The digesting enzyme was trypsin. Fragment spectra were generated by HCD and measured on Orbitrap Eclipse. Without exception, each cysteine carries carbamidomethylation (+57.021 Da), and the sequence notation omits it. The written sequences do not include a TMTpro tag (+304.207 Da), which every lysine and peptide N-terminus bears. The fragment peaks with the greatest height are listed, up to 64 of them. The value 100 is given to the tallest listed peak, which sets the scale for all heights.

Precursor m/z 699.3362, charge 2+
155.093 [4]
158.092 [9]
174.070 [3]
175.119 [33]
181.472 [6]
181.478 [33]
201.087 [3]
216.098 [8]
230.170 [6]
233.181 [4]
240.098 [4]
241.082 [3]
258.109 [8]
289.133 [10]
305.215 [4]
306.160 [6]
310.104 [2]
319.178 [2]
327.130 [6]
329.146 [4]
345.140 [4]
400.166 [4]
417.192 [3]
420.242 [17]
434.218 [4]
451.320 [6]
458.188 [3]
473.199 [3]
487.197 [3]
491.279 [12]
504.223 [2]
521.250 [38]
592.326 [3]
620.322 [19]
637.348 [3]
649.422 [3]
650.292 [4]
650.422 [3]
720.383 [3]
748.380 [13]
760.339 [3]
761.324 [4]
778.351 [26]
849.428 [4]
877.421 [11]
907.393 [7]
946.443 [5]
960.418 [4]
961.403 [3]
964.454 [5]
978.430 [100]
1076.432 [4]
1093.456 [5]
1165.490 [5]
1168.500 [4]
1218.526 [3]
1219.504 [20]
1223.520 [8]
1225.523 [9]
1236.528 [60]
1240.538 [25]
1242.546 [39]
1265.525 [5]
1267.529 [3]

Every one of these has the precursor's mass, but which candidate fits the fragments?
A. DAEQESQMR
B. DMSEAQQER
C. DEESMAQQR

Answer: A

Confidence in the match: high
Ions assigned: 158.092 is y1-NH3; 175.119 is y1; 201.087 is int(AE); 216.098 is int(SQ); 240.098 is int(EQ-H2O); 258.109 is int(EQ); 289.133 is y2-NH3; 305.215 is whole tag; 306.160 is y2; 327.130 is int(QES-H2O); 329.146 is int(AEQ); 345.140 is int(QES); 417.192 is y3-NH3; 420.242 is b1; 434.218 is y3; 458.188 is int(AEQE); 473.199 is int(QESQ); 491.279 is b2; 504.223 is y4-NH3; 521.250 is y4; 592.326 is a3; 620.322 is b3; 650.292 is y5; 720.383 is a4; 748.380 is b4; 760.339 is y6-H2O; 761.324 is y6-NH3; 778.351 is y6; 849.428 is a5; 877.421 is b5; 907.393 is y7; 946.443 is b6-H2O; 960.418 is y8-H2O; 961.403 is y8-NH3; 964.454 is b6; 978.430 is y8